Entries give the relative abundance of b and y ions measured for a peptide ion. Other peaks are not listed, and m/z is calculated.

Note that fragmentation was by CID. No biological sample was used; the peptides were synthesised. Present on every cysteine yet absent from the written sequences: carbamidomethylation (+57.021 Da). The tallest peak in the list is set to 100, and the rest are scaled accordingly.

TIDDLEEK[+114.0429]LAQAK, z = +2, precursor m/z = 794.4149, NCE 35
(772.468, 100)(y6) (687.320, 93)(b6)
(417.246, 61)(y4) (901.510, 56)(y7)
(1030.553, 56)(y8) (1171.584, 56)(b9)
(530.330, 46)(y5) (1242.621, 33)(b10)
(445.193, 30)(b4) (586.296, 26)(b9(2+))
(346.208, 20)(y3) (721.362, 20)(b12(2+))
(1058.500, 20)(b8) (1370.680, 20)(b11)
(629.836, 19)(y10(2+)) (1441.717, 19)(b12)
(743.891, 18)(y12(2+)) (1143.637, 16)(y9)
(1373.691, 16)(y11) (1258.664, 13)(y10)
(572.322, 11)(y9(2+)) (816.362, 10)(b7)
(515.780, 9)(y8(2+)) (330.166, 6)(b3)
(621.814, 6)(b10(2+)) (529.754, 5)(b8(2+))
(451.259, 4)(y7(2+)) (558.277, 4)(b5)

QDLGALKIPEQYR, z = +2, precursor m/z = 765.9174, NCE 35
(644.375, 100)(y11(2+)) (692.336, 90)(y5)
(805.420, 38)(y6) (839.499, 22)(b8)
(933.515, 22)(y7) (468.779, 14)(b9(2+))
(1046.599, 13)(y8) (701.888, 11)(y12(2+))
(466.241, 9)(y3) (598.320, 8)(b6)
(1174.658, 8)(y10) (726.414, 7)(b7)
(467.261, 6)(y7(2+)) (357.177, 4)(b3)
(597.330, 4)(b11(2+)) (485.235, 3)(b5)
(523.803, 3)(y8(2+)) (678.862, 3)(b12(2+))
(1065.594, 3)(b10) (1117.636, 3)(y9)
(1356.716, 3)(b12) (559.322, 2)(y9(2+))
(587.833, 2)(y10(2+)) (595.283, 2)(y4)
(1193.652, 2)(b11) (338.182, 1)(y2)
(936.551, 1)(b9)

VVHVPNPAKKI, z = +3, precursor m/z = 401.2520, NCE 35
(335.716, 100)(y6(2+)) (502.306, 71)(y9(2+))
(323.687, 47)(b6(2+)) (384.242, 25)(y7(2+))
(433.777, 23)(y8(2+)) (278.694, 15)(y5(2+))
(336.203, 13)(b3) (767.477, 12)(y7)
(556.382, 10)(y5) (199.144, 8)(b2)
(435.271, 8)(b4) (646.367, 6)(b6)
(372.214, 5)(b7(2+)) (388.292, 4)(y3)
(535.827, 4)(b10(2+)) (260.197, 3)(y2)
(459.329, 3)(y4) (471.780, 3)(b9(2+))
(551.840, 3)(y10(2+)) (670.425, 2)(y6)

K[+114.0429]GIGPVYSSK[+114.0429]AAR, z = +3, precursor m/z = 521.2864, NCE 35
(666.393, 100)(b6) (502.264, 80)(b9(2+))
(733.395, 51)(y6) (646.363, 43)(y5)
(448.733, 41)(y7(2+)) (367.201, 33)(y6(2+))
(559.331, 32)(y4) (829.457, 31)(b7)
(317.193, 30)(y3) (575.304, 23)(y10(2+))
(658.852, 23)(b11(2+)) (694.370, 23)(b12(2+))
(413.251, 22)(b3) (896.458, 19)(y7)
(246.156, 18)(y2) (470.272, 18)(b4)
(623.333, 18)(b10(2+)) (323.685, 17)(y5(2+))
(660.357, 17)(y12(2+)) (415.232, 16)(b7(2+))
(631.846, 14)(y11(2+)) (175.119, 12)(y1)
(458.748, 10)(b8(2+)) (498.267, 9)(y8(2+))
(546.793, 8)(y9(2+)) (567.325, 8)(b5)
(300.167, 7)(b2) (280.169, 6)(y4(2+))
(916.489, 6)(b8) (284.166, 5)(b5(2+))
(333.700, 4)(b6(2+)) (1003.521, 3)(b9)
(235.640, 2)(b4(2+)) (995.527, 2)(y8)

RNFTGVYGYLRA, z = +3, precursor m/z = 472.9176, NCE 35
(371.698, 100)(y6(2+)) (579.325, 67)(y5)
(419.714, 63)(b7(2+)) (675.357, 45)(b6)
(448.225, 40)(b8(2+)) (449.743, 36)(y8(2+))
(664.349, 33)(b11(2+)) (742.388, 30)(y6)
(246.156, 24)(y2) (359.240, 24)(y3)
(522.303, 23)(y4) (338.182, 20)(b6(2+))
(529.756, 19)(b9(2+)) (421.232, 17)(y7(2+))
(586.298, 15)(b10(2+)) (576.289, 12)(b5)
(290.166, 10)(y5(2+)) (271.151, 5)(b2)
(573.801, 5)(y10(2+)) (261.655, 4)(y4(2+))
(838.421, 4)(b7) (136.079, 3)(b2(2+))
(418.220, 3)(b3) (895.442, 3)(b8)
(180.124, 1)(y3(2+)) (260.137, 1)(b4(2+))
(519.267, 1)(b4)

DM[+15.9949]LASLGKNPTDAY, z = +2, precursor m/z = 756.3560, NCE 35
(665.819, 100)(b13(2+)) (865.405, 61)(y8)
(946.466, 43)(b9) (630.300, 39)(b12(2+))
(566.246, 35)(y5) (647.307, 30)(b6)
(1065.521, 28)(y10) (680.289, 17)(y6)
(978.489, 16)(y9) (447.191, 15)(b4)
(1259.594, 15)(b12) (832.423, 13)(b8)
(808.384, 12)(y7) (1144.567, 12)(b11)
(376.154, 11)(b3) (698.842, 10)(y13(2+))
(704.328, 10)(b7) (1136.558, 8)(y11)
(534.223, 7)(b5) (263.070, 6)(b2)
(572.787, 6)(b11(2+)) (625.325, 4)(y12(2+))
(1249.642, 4)(y12) (253.118, 3)(y2)
(368.145, 3)(y3) (1043.519, 3)(b10)
(469.193, 2)(y4) (522.263, 2)(b10(2+))
(533.264, 2)(y10(2+)) (473.737, 1)(b9(2+))
(489.748, 1)(y9(2+)) (1330.631, 1)(b13)

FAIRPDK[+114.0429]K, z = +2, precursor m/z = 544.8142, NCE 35
(700.378, 100)(b6) (389.251, 76)(y2)
(488.298, 22)(b4) (601.330, 11)(y4)
(942.516, 11)(b7) (435.761, 7)(y6(2+))
(471.280, 6)(y7(2+)) (471.761, 6)(b7(2+))
(219.113, 5)(b2) (332.197, 5)(b3)
(757.432, 5)(y5) (870.516, 5)(y6)
(379.219, 1)(y5(2+)) (504.278, 1)(y3)
(941.553, 1)(y7)